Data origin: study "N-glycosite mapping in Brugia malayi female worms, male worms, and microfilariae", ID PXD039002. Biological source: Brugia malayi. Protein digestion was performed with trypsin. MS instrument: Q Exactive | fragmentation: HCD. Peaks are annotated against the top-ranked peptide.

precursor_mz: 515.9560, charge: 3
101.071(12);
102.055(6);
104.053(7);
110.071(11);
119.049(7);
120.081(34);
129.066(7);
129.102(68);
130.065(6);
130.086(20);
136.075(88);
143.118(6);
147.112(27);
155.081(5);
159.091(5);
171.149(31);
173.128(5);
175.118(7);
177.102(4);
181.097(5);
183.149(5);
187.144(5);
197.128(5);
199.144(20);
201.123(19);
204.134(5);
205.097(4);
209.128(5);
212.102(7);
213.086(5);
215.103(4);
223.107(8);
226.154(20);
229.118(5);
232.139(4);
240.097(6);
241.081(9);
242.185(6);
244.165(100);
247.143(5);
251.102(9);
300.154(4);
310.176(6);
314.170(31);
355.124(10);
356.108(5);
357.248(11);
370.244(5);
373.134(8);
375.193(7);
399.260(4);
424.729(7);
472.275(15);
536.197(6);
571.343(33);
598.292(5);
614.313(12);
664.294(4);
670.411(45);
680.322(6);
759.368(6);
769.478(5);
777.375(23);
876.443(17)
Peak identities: 101.07 -> Q immonium; 102.06 -> E immonium; 129.10 -> y1-H2O; 130.09 -> y1-NH3; 136.08 -> Y immonium; 147.11 -> y1; 171.15 -> internal-VV-CO; 199.14 -> internal-VV; 201.12 -> internal-DI-CO; 215.10 -> internal-VD; 226.15 -> y2-H2O; 229.12 -> internal-DI; 242.19 -> b2; 244.17 -> y2; 314.17 -> internal-VVD; 355.12 -> internal-QED-H2O; 357.25 -> y3; 370.24 -> b3; 373.13 -> internal-QED; 472.28 -> y4; 536.20 -> internal-QEDY; 571.34 -> y5; 614.31 -> b5; 670.41 -> y6; 759.37 -> b6-H2O; 769.48 -> y7; 777.38 -> b6; 876.44 -> b7
Leading candidate: LKQEDYVVVDIPK - very high
Formula: C71H116N16O22
Monoisotopic mass: 1544.8450 Da
Bond coverage: 10 of 12
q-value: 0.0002
Protein: BMA-MEV-1 (bma-mev-1, A0A0K0JJQ0)
Organism: Brugia malayi
Observed mass: 1544.846 Da